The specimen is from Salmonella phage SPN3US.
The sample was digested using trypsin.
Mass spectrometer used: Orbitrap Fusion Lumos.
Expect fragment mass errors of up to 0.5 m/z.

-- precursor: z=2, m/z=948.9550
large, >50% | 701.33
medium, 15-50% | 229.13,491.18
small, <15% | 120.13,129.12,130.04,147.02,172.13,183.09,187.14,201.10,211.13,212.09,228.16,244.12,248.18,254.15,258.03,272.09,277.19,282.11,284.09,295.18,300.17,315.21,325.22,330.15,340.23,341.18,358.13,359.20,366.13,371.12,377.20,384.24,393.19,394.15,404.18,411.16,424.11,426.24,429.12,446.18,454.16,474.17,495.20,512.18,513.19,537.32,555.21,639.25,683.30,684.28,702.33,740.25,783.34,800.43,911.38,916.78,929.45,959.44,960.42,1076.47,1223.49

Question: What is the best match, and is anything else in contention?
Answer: NGGEATSGFFEVPLNETK (prob. 0.99)

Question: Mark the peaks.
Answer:
  701.33 y6
  491.18 y4
  229.13 b3
  172.13 b2
  800.43 y7
  201.10 a3
  1076.47 y9
  358.13 b4
  129.12 y1-H2O
  248.18 y2
  684.28 y12^2+ or y6-NH3
  341.18 b4-NH3
  683.30 y6-H2O
  474.17 y4-NH3
  929.45 y8
  212.09 b3-NH3
  211.13 b3-H2O
  702.33 y6 M+1
  340.23 b4-H2O
  120.13 imm F
  429.12 b5
  377.20 y3
  512.18 b6-H2O
  411.16 b5-H2O
  330.15 a4
  147.02 y1
  783.34 y7-NH3
  911.38 y8-H2O